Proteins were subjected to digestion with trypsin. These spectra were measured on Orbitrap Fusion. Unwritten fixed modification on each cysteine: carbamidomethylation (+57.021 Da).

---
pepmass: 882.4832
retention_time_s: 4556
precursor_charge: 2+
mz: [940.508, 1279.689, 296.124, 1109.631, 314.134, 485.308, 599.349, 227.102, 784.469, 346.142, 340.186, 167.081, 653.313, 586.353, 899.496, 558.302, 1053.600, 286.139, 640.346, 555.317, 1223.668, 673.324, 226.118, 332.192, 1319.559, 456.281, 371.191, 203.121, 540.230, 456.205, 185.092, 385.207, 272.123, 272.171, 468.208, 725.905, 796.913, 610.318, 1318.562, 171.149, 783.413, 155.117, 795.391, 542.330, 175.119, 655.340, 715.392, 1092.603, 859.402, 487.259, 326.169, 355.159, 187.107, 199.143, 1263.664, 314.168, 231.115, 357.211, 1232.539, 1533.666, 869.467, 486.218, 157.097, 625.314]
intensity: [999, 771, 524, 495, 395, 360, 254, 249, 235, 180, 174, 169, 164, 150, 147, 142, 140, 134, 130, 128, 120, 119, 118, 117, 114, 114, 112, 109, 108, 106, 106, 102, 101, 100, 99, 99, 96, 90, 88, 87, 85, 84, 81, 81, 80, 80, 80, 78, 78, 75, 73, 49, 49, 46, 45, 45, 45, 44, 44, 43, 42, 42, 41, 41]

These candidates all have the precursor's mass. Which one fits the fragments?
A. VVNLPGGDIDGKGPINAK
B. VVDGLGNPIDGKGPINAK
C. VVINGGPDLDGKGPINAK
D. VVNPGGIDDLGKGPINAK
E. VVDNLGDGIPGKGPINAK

Choice B (VVDGLGNPIDGKGPINAK).

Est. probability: 0.99
Peak labels:
ion	m/z
y11	1109.631
y6	599.349
y8	784.469
y9	899.496
internal-DGL	286.139
y11++	555.317
y12	1223.668
y3	332.192
b4	371.191
internal-VDGL	385.207
internal-VDG	272.123
y15++	725.905
a2	171.149
y16++	783.413
y5	542.330
b7	655.340
y11-NH3	1092.603
internal-PID	326.169
b2	199.143
y13-NH3	1263.664
b3	314.168
Likely interfering peptide: TAPSEPEIPQETPQLK, charge 2, m/z 882.95; its peaks: y4 485.308, b5 486.218, y5 586.353, y6 715.392, y8 940.508, y11 1279.689